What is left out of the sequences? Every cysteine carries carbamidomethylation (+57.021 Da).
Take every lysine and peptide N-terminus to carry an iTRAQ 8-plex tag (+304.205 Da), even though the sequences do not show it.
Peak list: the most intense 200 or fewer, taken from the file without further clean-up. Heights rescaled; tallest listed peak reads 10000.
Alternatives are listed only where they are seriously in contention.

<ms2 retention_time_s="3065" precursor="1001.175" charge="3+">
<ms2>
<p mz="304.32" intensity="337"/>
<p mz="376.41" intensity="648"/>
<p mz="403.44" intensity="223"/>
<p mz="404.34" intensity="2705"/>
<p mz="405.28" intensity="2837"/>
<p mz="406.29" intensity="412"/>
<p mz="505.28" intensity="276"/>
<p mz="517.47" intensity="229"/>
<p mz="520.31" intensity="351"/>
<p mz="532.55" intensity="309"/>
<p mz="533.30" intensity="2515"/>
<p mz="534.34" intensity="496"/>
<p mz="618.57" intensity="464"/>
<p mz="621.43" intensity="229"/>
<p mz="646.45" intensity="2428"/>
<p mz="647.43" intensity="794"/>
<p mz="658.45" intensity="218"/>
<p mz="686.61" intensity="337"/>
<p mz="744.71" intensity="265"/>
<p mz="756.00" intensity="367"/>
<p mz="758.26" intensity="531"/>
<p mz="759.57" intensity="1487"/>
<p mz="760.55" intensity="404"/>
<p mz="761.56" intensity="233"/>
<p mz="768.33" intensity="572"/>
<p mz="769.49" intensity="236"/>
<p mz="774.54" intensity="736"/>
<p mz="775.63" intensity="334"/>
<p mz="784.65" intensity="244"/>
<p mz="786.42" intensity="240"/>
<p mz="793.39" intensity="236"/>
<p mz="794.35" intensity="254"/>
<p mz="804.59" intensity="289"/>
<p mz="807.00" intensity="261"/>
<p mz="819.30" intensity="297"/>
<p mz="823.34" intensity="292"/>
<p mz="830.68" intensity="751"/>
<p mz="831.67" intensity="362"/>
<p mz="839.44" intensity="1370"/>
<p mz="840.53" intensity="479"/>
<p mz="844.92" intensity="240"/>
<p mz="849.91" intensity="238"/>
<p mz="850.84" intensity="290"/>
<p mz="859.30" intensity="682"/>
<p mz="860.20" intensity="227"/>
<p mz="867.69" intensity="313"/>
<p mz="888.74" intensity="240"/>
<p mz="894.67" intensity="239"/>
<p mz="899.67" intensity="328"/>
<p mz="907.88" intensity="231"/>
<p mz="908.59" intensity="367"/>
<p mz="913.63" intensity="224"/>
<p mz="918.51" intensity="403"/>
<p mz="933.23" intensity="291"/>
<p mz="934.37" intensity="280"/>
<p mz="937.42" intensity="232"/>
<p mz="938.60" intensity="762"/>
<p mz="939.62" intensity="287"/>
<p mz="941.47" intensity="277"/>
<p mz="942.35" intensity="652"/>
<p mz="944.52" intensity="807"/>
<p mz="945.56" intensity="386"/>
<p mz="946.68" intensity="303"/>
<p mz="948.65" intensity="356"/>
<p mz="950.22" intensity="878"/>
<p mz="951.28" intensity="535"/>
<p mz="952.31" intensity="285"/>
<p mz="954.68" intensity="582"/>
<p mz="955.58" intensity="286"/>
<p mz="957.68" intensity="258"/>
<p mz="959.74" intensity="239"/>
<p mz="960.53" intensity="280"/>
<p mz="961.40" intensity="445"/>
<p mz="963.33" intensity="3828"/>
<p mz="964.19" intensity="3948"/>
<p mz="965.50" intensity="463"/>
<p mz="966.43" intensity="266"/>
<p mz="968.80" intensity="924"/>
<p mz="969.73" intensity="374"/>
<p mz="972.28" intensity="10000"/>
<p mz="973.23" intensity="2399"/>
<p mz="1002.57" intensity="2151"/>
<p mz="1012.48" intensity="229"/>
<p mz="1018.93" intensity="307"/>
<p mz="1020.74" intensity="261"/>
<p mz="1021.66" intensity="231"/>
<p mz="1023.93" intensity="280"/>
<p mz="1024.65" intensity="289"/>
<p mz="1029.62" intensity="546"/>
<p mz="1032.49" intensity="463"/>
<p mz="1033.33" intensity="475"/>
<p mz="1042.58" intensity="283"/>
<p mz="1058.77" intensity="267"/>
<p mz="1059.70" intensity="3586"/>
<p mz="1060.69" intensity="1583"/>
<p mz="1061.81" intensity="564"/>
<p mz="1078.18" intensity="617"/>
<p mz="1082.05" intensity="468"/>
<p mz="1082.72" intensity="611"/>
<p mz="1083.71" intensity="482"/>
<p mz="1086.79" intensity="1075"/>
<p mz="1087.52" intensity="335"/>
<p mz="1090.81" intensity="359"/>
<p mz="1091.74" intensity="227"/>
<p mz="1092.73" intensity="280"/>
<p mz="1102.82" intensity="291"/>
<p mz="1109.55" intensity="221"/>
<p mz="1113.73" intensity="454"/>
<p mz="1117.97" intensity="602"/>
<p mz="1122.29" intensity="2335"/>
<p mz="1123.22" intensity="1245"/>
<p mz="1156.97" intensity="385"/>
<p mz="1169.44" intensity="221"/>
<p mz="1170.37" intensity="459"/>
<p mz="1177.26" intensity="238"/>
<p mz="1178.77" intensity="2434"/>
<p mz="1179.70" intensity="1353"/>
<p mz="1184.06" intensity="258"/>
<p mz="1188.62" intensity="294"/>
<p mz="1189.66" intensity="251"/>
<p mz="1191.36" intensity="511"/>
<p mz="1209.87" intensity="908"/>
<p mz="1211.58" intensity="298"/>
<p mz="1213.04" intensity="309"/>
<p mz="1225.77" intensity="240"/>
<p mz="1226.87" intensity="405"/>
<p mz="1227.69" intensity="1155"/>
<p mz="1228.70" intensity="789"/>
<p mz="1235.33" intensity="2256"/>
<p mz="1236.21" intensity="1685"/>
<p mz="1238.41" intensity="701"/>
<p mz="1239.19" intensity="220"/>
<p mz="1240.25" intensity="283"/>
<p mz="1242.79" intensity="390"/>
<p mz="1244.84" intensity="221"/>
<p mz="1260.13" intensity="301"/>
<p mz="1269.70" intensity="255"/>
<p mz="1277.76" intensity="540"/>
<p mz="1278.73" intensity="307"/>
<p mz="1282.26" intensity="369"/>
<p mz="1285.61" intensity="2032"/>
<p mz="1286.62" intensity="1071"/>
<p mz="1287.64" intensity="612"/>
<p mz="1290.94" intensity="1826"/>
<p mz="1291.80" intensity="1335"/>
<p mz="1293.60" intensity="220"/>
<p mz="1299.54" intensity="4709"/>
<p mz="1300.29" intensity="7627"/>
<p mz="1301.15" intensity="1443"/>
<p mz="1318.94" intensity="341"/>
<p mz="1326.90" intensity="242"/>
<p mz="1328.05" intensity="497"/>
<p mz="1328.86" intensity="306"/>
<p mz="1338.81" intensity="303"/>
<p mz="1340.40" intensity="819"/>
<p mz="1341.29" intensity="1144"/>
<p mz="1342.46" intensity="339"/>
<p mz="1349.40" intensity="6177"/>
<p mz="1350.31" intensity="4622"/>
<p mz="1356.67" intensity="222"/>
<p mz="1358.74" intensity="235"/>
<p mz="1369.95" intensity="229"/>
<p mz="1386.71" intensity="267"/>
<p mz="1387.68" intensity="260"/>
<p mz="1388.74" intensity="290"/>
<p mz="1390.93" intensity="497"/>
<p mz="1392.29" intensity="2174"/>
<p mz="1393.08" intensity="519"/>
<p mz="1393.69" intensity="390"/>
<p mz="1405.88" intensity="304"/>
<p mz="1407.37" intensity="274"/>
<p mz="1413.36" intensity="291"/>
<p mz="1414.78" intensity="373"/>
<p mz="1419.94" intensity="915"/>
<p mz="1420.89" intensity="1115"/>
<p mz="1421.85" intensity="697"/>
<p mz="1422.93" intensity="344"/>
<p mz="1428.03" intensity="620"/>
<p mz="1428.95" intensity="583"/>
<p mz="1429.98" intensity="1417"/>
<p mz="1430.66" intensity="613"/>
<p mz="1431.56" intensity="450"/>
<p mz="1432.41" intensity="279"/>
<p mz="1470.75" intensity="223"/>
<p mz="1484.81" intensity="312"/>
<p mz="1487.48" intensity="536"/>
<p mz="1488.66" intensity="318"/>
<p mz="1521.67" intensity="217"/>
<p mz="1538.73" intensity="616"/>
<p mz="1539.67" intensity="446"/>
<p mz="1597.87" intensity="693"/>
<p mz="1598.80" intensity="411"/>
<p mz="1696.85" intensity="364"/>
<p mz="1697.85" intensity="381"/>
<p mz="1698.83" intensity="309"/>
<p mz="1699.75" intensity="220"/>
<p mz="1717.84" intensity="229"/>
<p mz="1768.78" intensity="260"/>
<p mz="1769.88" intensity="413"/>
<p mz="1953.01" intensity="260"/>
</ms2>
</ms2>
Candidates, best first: {"VEIIANDQGNRTTPSYVAFTDTER": "secure"}
Modified residues: only the fixed ones; Intensity explained: 39%; Backbone bonds with an ion: 18 of 23; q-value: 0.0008; Order not shown by the fragments: Q8-N10, R11-T12, S15-Y16, E23-R24
Fragment matches: 972.28 (y17(2+)), 1349.40 (b22(2+)), 1299.54 (b21(2+) or y23(2+)), 1059.70 (b7), 405.28 (y3), 404.34 (b1), 533.30 (b2), 1178.77 (y21(2+)), 646.45 (b3), 1122.29 (y20(2+)), 1235.33 (y22(2+)), 1285.61 (y11), 1060.69 (b7 iso1), 759.57 (b4), 839.44 (y7), 1227.69 (b9-17), 1086.79 (y19(2+)), 1286.62 (y11 iso1), 944.52 (b6), 647.43 (b3 iso1), 1228.70 (b9-17 iso1), 938.60 (y8), 768.33 (y6), 534.34 (b2 iso1), 840.53 (y7 iso1), 406.29 (y3 iso1), 760.55 (b4 iso1), 945.56 (b6 iso1), 520.31 (y4), 1188.62 (y10), 939.62 (y8 iso1), 1386.71 (y12), 1387.68 (y12 iso1), 1189.66 (y10 iso1), 769.49 (y6 iso1), 1358.74 (b10), 621.43 (y5)

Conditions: The sample was obtained from Rattus rattus. Sample details: material: INS-1E insulinoma cells; strain: INS-1E. Digestion of the proteins employed trypsin. Which instrument and fragmentation? LTQ Orbitrap Velos and CID. Low-resolution MS/MS; allow 0.5 m/z on fragment masses.